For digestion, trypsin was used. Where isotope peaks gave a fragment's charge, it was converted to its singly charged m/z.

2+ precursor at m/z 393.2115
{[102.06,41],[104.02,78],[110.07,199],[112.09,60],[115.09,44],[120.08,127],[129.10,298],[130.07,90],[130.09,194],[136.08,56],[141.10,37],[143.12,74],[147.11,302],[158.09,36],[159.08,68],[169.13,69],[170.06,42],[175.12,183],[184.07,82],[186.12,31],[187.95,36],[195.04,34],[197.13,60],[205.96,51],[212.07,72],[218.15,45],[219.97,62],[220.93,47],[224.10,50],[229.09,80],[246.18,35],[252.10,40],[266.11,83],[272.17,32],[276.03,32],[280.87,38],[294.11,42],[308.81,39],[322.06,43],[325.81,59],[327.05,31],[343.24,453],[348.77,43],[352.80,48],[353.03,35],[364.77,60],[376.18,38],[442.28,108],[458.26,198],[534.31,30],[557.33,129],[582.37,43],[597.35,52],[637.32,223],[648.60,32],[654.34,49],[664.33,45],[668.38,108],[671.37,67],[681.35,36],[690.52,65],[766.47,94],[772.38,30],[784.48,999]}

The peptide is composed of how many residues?
7 residues long.

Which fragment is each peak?
147.11: y1 | 246.18: y2 | 343.24: y3 | 458.26: y4 | 557.33: y5 | 671.37: y6 | 229.09: b2 | 129.10: y1-18 | 130.09: y1-17 | 654.34: y6-17 | 212.07: b2-17

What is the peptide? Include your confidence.
1) NNVDPVK	99%

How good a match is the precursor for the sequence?
From the calculated m/z, 393.2112, an error of +0.7 ppm follows.

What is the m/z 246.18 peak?
It is y2 at m/z 246.18: the last 2 residues (VK), charge 1+.